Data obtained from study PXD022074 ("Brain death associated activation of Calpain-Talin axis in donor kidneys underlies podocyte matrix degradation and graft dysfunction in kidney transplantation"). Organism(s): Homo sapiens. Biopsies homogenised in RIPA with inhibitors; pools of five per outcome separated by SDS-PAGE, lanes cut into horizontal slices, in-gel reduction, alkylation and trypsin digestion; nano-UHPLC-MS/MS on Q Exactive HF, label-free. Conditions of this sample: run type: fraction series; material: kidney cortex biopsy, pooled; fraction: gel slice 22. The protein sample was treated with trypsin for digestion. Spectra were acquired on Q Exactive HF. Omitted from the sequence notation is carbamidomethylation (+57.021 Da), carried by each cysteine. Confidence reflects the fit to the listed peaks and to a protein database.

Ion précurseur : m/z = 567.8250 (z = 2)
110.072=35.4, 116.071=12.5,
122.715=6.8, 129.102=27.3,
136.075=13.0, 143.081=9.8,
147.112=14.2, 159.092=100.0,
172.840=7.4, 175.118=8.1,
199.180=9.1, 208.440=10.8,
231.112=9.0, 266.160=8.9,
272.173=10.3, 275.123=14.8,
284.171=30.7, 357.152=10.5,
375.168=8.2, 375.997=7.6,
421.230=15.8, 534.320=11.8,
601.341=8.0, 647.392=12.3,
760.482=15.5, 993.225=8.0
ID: STWLILHHK [0.99]
Molecular formula: C54H83N15O12; Intensity explained: 74%; Backbone bonds with an ion: 6 of 8; Protein match: Cytochrome b5 (CYB5A, P00167); Location: 25-33; Organism: Homo sapiens; Neutral mass: 1133.635 Da
Matched peaks: {"110.072": "imm H", "129.102": "y1-H2O", "147.112": "y1", "159.092": "imm W", "266.160": "y2-H2O", "275.123": "HH internal", "284.171": "y2", "357.152": "b3-H2O", "375.168": "b3", "421.230": "y3", "534.320": "y4", "601.341": "b5", "647.392": "y5", "760.482": "y6"}